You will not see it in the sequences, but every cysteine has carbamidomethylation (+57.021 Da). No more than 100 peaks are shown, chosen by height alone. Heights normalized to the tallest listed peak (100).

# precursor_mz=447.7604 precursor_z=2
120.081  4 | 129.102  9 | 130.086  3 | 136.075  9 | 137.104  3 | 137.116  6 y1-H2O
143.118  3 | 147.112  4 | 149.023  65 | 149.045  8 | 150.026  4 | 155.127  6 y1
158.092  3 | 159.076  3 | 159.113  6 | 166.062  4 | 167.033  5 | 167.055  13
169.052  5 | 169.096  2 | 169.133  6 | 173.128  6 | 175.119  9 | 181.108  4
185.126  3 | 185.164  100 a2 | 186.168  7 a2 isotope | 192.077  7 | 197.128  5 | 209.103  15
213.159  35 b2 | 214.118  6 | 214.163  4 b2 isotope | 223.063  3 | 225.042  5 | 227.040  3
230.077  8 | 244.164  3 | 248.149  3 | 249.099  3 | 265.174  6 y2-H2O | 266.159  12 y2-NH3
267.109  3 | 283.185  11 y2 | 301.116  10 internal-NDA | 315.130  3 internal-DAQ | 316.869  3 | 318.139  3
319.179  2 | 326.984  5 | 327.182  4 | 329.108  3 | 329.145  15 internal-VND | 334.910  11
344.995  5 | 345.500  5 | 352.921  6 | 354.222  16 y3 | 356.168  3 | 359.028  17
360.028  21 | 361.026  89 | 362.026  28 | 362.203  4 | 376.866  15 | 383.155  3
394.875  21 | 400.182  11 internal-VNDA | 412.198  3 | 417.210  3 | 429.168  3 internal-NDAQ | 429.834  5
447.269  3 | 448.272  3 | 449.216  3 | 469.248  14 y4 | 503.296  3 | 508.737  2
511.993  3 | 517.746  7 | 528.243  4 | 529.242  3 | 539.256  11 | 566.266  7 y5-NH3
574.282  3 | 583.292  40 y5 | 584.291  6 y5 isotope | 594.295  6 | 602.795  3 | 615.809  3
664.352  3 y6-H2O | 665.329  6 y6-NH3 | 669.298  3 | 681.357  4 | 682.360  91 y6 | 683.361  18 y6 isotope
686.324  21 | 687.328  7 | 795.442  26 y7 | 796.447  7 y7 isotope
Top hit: VLVNDAQK(+8)
Confidence: 0.99
Lower-ranked matches: none in contention
Modified residues: a heavy SILAC label on K8; Formula: C32[13C]6H67N9[15N]2O13; Calculated mass: 893.5062 Da; From protein: Transcription intermediary factor 1-beta (TRIM28, Q13263)

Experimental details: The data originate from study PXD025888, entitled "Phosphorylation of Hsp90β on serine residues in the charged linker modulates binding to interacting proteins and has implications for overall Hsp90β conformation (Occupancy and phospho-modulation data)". Origin (species): Homo sapiens. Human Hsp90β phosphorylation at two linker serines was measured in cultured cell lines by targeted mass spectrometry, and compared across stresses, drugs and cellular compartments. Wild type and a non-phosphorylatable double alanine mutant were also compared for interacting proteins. Analysis was carried out on Orbitrap Fusion.